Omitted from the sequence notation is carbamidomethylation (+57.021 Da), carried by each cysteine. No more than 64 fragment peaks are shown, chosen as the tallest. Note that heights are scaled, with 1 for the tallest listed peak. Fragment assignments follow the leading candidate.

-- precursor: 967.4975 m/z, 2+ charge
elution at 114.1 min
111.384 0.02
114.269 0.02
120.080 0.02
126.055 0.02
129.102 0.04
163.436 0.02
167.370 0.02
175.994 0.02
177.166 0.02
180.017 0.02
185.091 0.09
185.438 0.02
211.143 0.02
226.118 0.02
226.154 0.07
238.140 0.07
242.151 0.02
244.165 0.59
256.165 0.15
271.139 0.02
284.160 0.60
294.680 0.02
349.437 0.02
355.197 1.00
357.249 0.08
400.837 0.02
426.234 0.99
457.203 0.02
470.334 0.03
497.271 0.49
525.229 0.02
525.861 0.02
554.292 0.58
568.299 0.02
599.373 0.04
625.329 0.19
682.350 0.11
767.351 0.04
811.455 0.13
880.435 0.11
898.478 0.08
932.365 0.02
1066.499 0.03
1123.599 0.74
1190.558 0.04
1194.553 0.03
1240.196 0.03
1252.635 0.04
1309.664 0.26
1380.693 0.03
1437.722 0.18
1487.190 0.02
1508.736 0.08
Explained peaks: y1-18 at 129.102, b2 at 185.091, int. LP at 211.143, int. PQ at 226.118, y2-18 at 226.154, int. AVA at 242.151, y2 at 244.165, a3 at 256.165, int. AAAG at 271.139, b3 at 284.160, b4 at 355.197, y3 at 357.249, b5 at 426.234, y4 at 470.334, b6 at 497.271, int. PQSPD at 525.229, b7 at 554.292, int. PDELL at 568.299, y5 at 599.373, b8 at 625.329, b9 at 682.350, y7 at 811.455, y8 at 898.478, y10 at 1123.599, y11 at 1252.635, y12 at 1309.664, y13 at 1380.693, y14 at 1437.722
Candidates, best first: {"[Acetyl]-AAVAAAGAGEPQSPDELLPK": 0.99}
Modified residues: acetylation on the N-terminus
Formula: C84H136N22O30
Calculated monoisotopic mass: 1932.9793 Da
Precursor mass error: +0.6 ppm
Source protein: Mitochondrial import receptor subunit TOM22 homolog (TOMM22, Q9NS69)
Location: 3-22

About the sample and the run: Species: Homo sapiens. Conditions of this sample: method: strong cation exchange fractionation; extract: strong cation exchange peptide fraction; fraction: SCX fraction 2. The fragments were produced by HCD.